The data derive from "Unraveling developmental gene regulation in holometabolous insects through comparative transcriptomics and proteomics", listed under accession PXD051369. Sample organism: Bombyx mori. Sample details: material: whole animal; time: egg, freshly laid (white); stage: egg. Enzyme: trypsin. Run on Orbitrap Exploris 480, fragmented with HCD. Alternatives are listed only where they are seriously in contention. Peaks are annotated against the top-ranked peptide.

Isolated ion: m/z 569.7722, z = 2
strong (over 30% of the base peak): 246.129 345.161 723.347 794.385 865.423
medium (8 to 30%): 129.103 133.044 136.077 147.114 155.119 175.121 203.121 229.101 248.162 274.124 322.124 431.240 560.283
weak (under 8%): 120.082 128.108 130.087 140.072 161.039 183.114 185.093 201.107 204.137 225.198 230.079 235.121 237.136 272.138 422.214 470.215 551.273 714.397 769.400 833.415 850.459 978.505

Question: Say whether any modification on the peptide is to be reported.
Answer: Yes - carbamidomethylation on C1.

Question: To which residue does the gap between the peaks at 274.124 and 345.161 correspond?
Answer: The residue mass of alanine (A) is 71.037, which matches the gap of 71.037.

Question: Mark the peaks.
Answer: 133.04 -> a(1), 136.08 -> imm. Y, 175.12 -> y(1), 246.13 -> a(2), 272.14 -> y(2)-17, 274.12 -> b(2), 345.16 -> b(3), 431.24 -> y(4), 560.28 -> y(5), 723.35 -> y(6), 794.39 -> y(7), 865.42 -> y(8), 978.51 -> y(9)

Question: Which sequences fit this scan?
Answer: C(+57.02)LAAYEAANR
Probability correct: 99%

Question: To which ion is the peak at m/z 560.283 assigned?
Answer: You are looking at y(5) at m/z 560.283, which corresponds to the last 5 residues (EAANR), charge 1+.